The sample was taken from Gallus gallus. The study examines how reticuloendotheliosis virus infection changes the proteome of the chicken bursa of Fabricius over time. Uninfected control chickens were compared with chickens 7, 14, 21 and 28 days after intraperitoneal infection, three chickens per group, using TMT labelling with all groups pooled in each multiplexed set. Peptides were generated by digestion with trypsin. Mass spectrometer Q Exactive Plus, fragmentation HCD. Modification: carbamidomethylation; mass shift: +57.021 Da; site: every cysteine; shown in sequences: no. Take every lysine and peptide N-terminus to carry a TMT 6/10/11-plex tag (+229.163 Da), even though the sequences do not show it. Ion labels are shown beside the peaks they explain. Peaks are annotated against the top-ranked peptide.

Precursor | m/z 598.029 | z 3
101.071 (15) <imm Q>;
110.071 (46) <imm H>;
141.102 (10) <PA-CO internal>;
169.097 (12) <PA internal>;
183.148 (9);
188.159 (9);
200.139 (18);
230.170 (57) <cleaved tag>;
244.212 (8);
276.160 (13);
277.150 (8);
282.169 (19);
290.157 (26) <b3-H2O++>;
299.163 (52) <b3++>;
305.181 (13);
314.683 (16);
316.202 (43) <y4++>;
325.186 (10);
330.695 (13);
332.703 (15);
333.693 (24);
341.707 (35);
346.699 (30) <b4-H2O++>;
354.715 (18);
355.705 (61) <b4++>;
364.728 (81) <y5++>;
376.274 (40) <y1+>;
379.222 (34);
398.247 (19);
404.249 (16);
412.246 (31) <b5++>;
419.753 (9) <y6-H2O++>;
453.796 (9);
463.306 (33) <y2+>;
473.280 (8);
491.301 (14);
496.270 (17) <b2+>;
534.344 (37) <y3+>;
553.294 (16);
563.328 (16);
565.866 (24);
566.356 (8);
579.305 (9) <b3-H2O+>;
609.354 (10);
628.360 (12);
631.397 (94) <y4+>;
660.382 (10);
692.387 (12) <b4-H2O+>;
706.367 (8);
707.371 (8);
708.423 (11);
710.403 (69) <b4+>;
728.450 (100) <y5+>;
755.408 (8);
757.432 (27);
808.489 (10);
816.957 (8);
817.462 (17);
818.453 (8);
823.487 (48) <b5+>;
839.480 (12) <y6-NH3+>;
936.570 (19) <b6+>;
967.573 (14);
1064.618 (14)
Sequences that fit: {"EHTLILQPPASK": "very high"}
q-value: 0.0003 | Protein: Endoplasmic reticulum transmembrane helix translocase (ATP13A1, A0A8V0XGA8) | Residues: 810-821 | Protein's organism: Gallus gallus | Stretches of unproven order: E1-H2